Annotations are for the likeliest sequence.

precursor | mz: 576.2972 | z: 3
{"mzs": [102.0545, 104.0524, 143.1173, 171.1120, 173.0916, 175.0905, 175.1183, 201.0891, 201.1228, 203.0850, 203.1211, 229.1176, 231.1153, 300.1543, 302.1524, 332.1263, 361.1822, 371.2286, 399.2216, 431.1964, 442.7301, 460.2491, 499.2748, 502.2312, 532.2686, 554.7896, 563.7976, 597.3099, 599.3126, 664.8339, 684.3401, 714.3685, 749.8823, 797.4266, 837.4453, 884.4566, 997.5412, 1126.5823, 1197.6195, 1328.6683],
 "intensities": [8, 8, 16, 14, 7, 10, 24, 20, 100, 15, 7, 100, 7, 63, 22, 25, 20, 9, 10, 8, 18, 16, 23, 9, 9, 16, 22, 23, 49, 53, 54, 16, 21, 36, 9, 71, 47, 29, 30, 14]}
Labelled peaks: y1+ +R at 175.1183, y3+ +AD at 361.1822, y4+ +V at 460.2491, y5+ +H at 597.3099, y6+ +S at 684.3401, y7+ +L at 797.4266, y8+ +S at 884.4566, y8++ at 442.7301, y9+ +L at 997.5412, y9++ at 499.2748, y10+ +E at 1126.5823, y10++ at 563.7976, y11+ +A at 1197.6195, y11++ at 599.3126, y12+ +M at 1328.6683, y12++ at 664.8339, y13++ +V at 714.3685, y14++ +A at 749.8823, b2+ +VE at 229.1176, b3+ +A at 300.1543, b4+ +V at 399.2216, y10-H2O++ at 554.7896, a2+ at 201.1228, a4+ at 371.2286, int. AV-CO at 143.1173, int. AV at 171.1120, int. MA-CO at 175.0905, int. MA at 203.0850, int. VM-CO at 203.1211, int. VM at 231.1153, int. AVM at 302.1524, int. MAE at 332.1263, int. EAVM at 431.1964, imm(E) at 102.0545, imm(M) at 104.0524
Peptide call: VEAVMAELSLSHVADR
Chance of being right: 0.99
Theoretical neutral mass: 1725.8720 Da | Precursor mass error: -1.3 ppm | Precursor neutral mass: 1725.870 Da | Order not shown by the fragments: V1-E2, A14-D15

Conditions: The sample: run type: standard. Precursors were fragmented using HCD. Source: synthetic peptides.